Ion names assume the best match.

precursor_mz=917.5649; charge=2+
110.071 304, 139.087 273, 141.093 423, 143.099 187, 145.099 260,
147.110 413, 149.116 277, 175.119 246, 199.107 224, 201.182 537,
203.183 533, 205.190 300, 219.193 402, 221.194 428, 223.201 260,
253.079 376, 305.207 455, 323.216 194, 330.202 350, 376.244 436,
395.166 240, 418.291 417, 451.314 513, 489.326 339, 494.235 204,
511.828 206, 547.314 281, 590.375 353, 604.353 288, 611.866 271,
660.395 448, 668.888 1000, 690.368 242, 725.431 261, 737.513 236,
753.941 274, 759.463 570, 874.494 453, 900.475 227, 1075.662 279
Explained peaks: 376.244 [b1]; 451.314 [y1]; 547.314 [b3]; 660.395 [b4]; 759.463 [b5]; 1075.662 [y7]
Likeliest peptide: [+304.2054]-AGNLVPLEIATK[+304.2054] - 90%
Modifications: an iTRAQ 8-plex tag on the N-terminus and an iTRAQ 8-plex tag on K12; Elemental formula: C69[13C]14H144N20[15N]2O23; Mass error: -1.8 ppm; Bond coverage: 5 of 11; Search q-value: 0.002; Source protein: phospholipase D (C7M84_008512, A0A3R7PIK3); Residues: 683-694; Organism: Penaeus vannamei; Neutral mass: 1833.115 Da; Order taken from the database: G2-N3, P6-T11

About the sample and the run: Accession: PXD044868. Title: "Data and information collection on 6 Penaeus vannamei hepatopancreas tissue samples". Taxon: Penaeus vannamei. The sample: material: hepatopancreas; treatment: white spot syndrome virus infection; time: 12 h post infection. Digest: trypsin. Instrument: Q Exactive HF.